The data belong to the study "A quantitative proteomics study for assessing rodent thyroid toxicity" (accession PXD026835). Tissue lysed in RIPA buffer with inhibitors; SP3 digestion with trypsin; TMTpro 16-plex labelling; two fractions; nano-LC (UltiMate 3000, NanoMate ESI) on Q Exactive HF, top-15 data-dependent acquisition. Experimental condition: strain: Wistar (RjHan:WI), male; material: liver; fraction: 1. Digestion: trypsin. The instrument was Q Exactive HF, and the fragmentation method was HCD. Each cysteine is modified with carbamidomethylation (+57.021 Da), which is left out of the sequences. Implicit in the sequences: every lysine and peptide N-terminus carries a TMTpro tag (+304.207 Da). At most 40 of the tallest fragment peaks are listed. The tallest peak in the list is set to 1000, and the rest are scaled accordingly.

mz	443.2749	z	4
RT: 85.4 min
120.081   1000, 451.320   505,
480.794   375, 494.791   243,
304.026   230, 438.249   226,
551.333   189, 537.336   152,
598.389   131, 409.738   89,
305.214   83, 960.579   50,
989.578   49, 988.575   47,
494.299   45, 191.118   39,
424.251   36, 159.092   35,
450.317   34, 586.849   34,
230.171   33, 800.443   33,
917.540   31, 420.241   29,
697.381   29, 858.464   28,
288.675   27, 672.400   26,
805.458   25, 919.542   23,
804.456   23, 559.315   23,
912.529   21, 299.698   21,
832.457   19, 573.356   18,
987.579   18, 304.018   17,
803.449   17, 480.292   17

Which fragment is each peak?
451.32 is y1 +K | 598.39 is y2 +F | 299.70 is y2(2+) | 420.24 is b1 +D | 288.68 is b2(2+) +R | 409.74 is b4(2+) +LE | 438.25 is b5(2+) +G | 988.58 is b6 +L | 494.79 is b6(2+) | 551.33 is b7(2+) +L | 586.85 is b8(2+) +A | 559.32 is b2-NH3 | 672.40 is b3-NH3 | 858.46 is b5-NH3 | 960.58 is a6 | 120.08 is Imm-F | 305.21 is cleaved tag | 989.58 is b6 M+1

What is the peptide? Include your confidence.
1) DRLEGLLAFK	near certain, 99%

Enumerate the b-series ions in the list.
b1, b2, b4, b5, b6, b7 and b8.

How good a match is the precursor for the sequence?
Since the calculated m/z is 443.2747, the error works out to +0.5 ppm.

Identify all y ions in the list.
y1 and y2.

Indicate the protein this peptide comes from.
Methylglutaconyl-CoA hydratase, mitochondrial (Auh, F1LU71), residues 296 to 305.